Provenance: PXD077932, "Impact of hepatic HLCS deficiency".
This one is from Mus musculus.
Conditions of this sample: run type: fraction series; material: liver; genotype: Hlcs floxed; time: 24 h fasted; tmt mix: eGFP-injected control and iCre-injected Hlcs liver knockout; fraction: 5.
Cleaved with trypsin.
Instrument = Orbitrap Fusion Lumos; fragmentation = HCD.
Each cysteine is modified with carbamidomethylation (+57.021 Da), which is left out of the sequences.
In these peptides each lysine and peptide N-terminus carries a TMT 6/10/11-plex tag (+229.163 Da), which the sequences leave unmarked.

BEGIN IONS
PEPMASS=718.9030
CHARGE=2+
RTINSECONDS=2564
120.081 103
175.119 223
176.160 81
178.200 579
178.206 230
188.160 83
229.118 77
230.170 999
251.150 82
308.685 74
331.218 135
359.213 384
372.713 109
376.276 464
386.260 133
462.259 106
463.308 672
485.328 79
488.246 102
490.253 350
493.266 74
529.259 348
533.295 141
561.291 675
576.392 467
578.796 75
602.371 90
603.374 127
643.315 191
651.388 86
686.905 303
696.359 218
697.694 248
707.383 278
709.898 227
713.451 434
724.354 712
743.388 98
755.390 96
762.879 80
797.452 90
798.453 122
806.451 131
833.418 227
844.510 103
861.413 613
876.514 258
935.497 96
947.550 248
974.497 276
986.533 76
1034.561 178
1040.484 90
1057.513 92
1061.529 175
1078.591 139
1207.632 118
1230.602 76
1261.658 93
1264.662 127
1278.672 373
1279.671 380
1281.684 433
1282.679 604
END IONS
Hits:
1. EMAYHLSK | 0.99
Modifications: only the fixed ones
Calculated mass: 1435.7899 Da
Bond coverage: 7 of 7
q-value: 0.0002
Precursor neutral mass: 1435.791 Da
Matched peaks: 376.276 -> y1 +K | 463.308 -> y2 +S | 576.392 -> y3 +L | 713.451 -> y4 +H | 876.514 -> y5 +Y | 947.550 -> y6 +A | 1078.591 -> y7 +M | 359.213 -> b1 +E | 490.253 -> b2 +M | 561.291 -> b3 +A | 724.354 -> b4 +Y | 861.413 -> b5 +H | 974.497 -> b6 +L | 1061.529 -> b7 +S | 331.218 -> a1 | 462.259 -> a2 | 533.295 -> a3 | 696.359 -> a4 | 833.418 -> a5 | 709.898 -> prec-H2O²⁺ | 251.150 -> internal HL | 230.170 -> whole tag